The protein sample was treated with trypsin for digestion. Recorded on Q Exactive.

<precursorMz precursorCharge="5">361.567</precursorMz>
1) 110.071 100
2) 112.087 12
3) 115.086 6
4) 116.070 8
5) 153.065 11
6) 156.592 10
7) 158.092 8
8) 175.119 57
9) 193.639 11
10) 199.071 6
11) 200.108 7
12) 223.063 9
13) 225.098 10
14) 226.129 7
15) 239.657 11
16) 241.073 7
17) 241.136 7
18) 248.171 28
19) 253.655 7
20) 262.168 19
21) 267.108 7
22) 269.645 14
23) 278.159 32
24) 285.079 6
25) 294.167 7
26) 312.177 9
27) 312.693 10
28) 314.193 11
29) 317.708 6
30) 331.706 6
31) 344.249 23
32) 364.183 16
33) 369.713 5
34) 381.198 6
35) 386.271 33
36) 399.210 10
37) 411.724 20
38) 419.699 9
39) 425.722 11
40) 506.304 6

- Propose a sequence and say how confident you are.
  [TMT6plex]-RHES[Phospho]EEGDSHRR
ID confidence: 0.95

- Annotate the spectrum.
  110.071 -> imm H | 112.087 -> imm R-NH3 | 158.092 -> y1-NH3 | 175.119 -> y1 | 193.639 -> b1 2+ | 225.098 -> internal SH | 226.129 -> y3-NH3 2+ | 253.655 -> b2-NH3 2+ | 262.168 -> b2 2+ | 267.108 -> internal HE | 269.645 -> y4-NH3 2+ | 278.159 -> y4 2+ | 294.167 -> internal HR | 314.193 -> y2-NH3 | 364.183 -> y6 2+ | 381.198 -> internal SHR | 386.271 -> b1 | 419.699 -> y7-H2O 2+ | 425.722 -> b5-H3PO4 2+ | 506.304 -> b2-NH3

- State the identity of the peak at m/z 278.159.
  The peak at m/z 278.159 belongs to y4 2+, i.e. the last 4 residues (SHRR), charge 2+.

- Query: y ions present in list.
  y1, y4 and y6.

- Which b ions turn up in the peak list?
  b1 and b2.

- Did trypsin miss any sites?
  Missed after R1 and R11; count 2.